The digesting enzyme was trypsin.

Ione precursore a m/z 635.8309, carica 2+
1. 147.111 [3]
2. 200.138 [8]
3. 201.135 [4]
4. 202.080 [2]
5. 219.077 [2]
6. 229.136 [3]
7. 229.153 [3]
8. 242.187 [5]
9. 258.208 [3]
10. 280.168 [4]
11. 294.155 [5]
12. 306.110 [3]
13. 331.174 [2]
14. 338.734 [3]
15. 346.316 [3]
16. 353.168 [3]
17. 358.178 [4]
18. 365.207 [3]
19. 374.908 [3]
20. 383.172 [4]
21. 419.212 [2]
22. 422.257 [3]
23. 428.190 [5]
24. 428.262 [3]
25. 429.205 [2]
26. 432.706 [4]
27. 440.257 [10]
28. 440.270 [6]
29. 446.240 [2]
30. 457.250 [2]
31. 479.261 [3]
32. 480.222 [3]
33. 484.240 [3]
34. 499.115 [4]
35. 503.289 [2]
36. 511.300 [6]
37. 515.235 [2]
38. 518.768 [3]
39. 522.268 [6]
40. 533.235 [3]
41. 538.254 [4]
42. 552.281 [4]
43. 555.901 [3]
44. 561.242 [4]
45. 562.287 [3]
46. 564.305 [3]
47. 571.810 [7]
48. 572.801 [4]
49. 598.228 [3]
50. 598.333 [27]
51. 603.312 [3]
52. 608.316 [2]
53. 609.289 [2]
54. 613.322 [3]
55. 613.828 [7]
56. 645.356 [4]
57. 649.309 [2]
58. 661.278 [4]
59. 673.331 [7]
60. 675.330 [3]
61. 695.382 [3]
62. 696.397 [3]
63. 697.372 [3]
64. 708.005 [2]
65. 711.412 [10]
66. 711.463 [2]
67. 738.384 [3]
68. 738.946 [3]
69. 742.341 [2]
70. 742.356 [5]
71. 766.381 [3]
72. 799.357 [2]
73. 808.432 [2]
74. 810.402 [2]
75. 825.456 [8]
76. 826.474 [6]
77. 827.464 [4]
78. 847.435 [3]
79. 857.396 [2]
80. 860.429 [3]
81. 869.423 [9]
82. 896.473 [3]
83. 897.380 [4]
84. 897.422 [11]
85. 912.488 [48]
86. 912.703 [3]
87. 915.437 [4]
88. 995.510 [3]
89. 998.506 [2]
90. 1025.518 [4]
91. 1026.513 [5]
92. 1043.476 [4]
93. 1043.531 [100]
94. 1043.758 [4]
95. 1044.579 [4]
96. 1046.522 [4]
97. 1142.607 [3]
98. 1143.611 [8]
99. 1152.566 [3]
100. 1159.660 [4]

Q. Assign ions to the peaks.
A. y1 +K 147.111, y4 +HGV 440.257, y5 +A 511.300, y6 +S 598.333, y7 +L 711.412, y8 +N 825.456, y9 +S 912.488, y10 +M 1043.531, y10++ 522.268, y11 +V 1142.607, y11++ 571.810, b6 673.331, y2-NH3 229.153, y8-NH3 808.432, y10-H2O 1025.518, y10-NH3 1026.513, b4-H2O 428.190, b7-H2O 742.356, a2 200.138, a3 331.174, internal SN 202.080, internal MS 219.077, internal HGV 294.155

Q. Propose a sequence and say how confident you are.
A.
#1 (+57.02)-AVMSNLSAHGVK	85%
#2 anything else	15%

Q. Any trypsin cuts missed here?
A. The peptide contains none.

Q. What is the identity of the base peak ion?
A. At m/z 1043.531: y10, corresponding to the last 10 residues (MSNLSAHGVK), charge 1+.